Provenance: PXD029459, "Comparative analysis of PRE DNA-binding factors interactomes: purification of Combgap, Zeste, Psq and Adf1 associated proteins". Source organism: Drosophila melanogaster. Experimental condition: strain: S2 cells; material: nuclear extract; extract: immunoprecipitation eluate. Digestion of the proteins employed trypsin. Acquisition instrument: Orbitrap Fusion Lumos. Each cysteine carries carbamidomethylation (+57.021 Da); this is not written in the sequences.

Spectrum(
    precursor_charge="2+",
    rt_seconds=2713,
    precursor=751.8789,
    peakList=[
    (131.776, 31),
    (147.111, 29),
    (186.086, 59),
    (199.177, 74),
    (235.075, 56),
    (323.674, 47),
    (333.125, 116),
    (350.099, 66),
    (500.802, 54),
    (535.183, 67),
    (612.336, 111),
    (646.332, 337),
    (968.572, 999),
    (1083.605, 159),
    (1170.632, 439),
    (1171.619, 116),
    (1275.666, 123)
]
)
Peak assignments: 147.11 = y1 +K; 968.57 = y8; 1083.61 = y9 +D; 1170.63 = y10 +S; 186.09 = b2 +NA; 333.13 = b3 +M(ox); 535.18 = b5 +SD; 235.08 = int(M(ox)S); 350.10 = int(M(ox)SD)
Proposed sequence: NAM(ox)SDPEIQQILK
Est. probability: 0.90
Modifications: oxidation on M3
Explained intensity: 69%
Backbone bonds with an ion: 5 of 12
Taxon: Drosophila melanogaster
Observed mass: 1501.743 Da
Stretches of unproven order: N1-A2, P6-L12